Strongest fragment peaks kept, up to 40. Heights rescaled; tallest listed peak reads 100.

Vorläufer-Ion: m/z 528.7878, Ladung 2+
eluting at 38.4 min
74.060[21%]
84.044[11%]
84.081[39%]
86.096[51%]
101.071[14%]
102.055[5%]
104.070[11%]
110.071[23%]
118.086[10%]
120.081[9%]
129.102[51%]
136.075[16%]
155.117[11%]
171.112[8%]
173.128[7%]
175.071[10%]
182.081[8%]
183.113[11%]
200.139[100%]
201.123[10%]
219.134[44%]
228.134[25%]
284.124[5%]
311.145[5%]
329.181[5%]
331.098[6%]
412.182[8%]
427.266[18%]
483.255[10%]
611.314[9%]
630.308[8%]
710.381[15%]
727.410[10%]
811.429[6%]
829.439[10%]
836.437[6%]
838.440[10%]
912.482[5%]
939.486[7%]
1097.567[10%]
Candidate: NIKAPGEQTV
Estimated confidence: almost certain
Modifications: none
Precursor error: -0.1 ppm
Share of listed intensity explained: 65%
Bonds covered: 5 of 9
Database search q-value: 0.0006
Protein: FACT complex subunit SPT16 (SUPT16H, Q9Y5B9)
Residues: 604-613
Observed mass: 1055.561 Da
Residues whose order the peaks leave open: N1-I2, K3-A4, P5-E7
What each peak is: {"a2+": 200.139, "Imm-L/I": 86.096, "y2+": 219.134, "Imm-K-NH3": 84.081, "b2+": 228.134, "Imm-T": 74.060, "b4+": 427.266, "b7+": 710.381, "Imm-Q": 101.071, "Imm-E-H2O": 84.044, "y8+": 829.439, "y2-H2O+": 201.123, "y1+": 118.086, "b8+": 838.440, "internal PGEQ": 412.182, "y6+": 630.308, "b9+": 939.486, "y8-H2O+": 811.429, "internal PGE": 284.124, "Imm-E": 102.055, "y3-H2O+": 329.181}

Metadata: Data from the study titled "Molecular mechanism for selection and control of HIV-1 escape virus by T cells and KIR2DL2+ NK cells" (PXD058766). The study covers Homo sapiens and Human immunodeficiency virus 1. Peptides analyzed as is, no protease digest. Recorded on Q Exactive HF.